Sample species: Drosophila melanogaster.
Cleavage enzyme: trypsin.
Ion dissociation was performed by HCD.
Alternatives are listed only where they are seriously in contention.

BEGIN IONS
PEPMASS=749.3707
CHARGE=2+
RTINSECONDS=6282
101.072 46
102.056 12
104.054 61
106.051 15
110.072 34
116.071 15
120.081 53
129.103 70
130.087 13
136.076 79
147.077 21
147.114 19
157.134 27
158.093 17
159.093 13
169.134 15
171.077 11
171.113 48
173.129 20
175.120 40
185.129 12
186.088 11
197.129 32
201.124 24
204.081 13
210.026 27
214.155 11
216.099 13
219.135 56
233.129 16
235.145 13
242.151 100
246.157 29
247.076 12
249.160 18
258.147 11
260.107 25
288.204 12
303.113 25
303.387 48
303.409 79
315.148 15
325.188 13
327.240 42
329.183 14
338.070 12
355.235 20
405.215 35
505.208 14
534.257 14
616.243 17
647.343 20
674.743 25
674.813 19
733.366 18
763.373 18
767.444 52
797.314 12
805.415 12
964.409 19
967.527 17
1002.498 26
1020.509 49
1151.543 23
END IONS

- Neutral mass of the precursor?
  Multiplying (m/z − 1.00728) by 2 gives a neutral mass of 1496.727 Da.

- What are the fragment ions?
  242.151 -> b3 | 136.076 -> imm. Y | 104.054 -> imm. M | 219.135 -> y2 | 1020.509 -> b10 | 171.113 -> b2 | 101.072 -> imm. Q | 327.240 -> a4 | 405.215 -> internal GAIY | 1002.498 -> b10-H2O | 201.124 -> y2-H2O | 1151.543 -> b11 | 647.343 -> b6 | 355.235 -> b4 | 106.051 -> y1 | 329.183 -> y3-H2O | 805.415 -> b8 | 102.056 -> imm. E | 214.155 -> a3

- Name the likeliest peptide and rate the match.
  IGAIYEGTTNMQLS
Chance of being right: 99%

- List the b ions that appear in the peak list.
  b2, b3, b4, b6, b8, b10 and b11.

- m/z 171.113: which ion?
  What appears at m/z 171.113 is b2, namely the first 2 residues (IG), charge 1+.

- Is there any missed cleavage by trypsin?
  None present.